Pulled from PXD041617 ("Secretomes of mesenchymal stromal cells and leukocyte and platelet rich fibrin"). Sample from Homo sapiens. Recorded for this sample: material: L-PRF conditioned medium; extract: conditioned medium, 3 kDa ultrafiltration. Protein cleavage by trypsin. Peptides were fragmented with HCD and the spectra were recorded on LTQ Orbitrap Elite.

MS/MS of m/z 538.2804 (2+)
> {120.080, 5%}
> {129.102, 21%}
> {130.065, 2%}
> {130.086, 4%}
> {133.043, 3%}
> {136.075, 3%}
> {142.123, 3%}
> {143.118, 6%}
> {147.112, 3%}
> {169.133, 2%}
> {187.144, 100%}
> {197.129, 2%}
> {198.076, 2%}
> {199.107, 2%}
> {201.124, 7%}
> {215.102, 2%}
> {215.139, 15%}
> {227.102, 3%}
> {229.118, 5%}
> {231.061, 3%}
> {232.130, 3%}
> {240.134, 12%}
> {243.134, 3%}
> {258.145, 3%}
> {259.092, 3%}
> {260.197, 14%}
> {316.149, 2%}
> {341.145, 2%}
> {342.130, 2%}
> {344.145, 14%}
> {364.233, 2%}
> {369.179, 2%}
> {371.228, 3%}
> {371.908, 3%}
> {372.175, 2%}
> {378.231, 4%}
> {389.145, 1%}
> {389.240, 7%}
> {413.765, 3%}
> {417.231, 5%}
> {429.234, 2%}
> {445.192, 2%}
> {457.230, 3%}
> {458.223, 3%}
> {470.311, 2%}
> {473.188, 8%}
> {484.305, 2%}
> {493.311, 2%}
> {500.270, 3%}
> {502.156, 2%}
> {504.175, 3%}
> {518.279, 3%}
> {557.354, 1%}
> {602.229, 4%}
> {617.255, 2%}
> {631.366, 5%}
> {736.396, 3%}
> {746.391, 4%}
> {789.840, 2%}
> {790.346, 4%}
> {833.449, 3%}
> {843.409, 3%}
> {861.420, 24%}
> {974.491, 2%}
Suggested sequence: TIDDLEEKL
Match confidence: near certain, 99%
Modifications: none
Calculated monoisotopic mass: 1074.5445 Da
Mass error: +1.7 ppm
Share of listed intensity explained: 66%
Bonds covered: 7 of 8
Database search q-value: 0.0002
From protein: Tropomyosin alpha-4 chain (TPM4, P67936)
Location: 216-224
Taxon: Homo sapiens
Measured neutral mass: 1074.546 Da
Termini: one end was not made by the enzyme
Labelled peaks:
260.197	y2 +KL
389.240	y3 +E
518.279	y4 +E
631.366	y5 +L
746.391	y6 +D
861.420	y7 +D
974.491	y8 +I
215.139	b2 +TI
445.192	b4 +DD
371.228	y3-18
500.270	y4-18
843.409	y7-18
197.129	b2-18
187.144	a2
201.124	internal ID-28
229.118	internal ID
231.061	internal DD
240.134	internal EK-18
243.134	internal LE
258.145	internal EK
259.092	internal EE
344.145	internal IDD
372.175	internal LEE
457.230	internal IDDL
473.188	internal DDLE